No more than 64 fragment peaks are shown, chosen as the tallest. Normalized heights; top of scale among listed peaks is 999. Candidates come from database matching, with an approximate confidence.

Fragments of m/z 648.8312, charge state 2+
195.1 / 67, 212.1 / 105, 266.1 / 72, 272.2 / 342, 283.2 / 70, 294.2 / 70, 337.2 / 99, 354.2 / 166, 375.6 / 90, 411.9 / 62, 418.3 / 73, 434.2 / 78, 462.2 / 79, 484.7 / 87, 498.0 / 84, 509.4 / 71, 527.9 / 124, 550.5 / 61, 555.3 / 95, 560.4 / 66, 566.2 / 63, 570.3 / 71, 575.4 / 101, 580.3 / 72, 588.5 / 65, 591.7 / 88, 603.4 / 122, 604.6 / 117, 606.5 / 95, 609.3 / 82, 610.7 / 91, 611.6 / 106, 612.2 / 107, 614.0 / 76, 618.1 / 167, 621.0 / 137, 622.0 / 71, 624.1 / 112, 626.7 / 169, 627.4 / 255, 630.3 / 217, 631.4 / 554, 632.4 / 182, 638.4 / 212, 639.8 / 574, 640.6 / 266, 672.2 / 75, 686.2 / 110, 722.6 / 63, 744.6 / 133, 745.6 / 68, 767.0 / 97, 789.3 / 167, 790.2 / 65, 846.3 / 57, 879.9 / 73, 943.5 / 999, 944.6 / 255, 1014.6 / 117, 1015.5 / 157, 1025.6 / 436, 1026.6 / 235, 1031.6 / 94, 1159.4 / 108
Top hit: NPAAPTVATSDPR
Confidence: 99%
Mass error: +0.7 ppm | Explained intensity: 40% | Protein match: FAS1 domain-containing protein (KP509_04G060700, A0A8T2V102)
Ions assigned: 195.1 (b2-NH3); 212.1 (b2); 266.1 (b3-NH3); 272.2 (y2); 283.2 (b3); 337.2 (b4-NH3); 354.2 (b4); 434.2 (b5-NH3); 575.4 (y5); 639.8 (precursor-H2O²⁺); 722.6 (b8); 943.5 (y9); 944.6 (y9 iso1); 1014.6 (y10); 1025.6 (b11); 1026.6 (b11 iso1)

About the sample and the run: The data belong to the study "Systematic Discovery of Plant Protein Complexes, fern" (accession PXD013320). The material is from Ceratopteris richardii. Recorded for this sample: run type: fraction series; material: frond extract; extract: native extract, size exclusion chromatography. The proteins underwent trypsin digestion. The instrument in this experiment was Orbitrap Fusion. The fragment scans are low resolution (about ±0.5 m/z).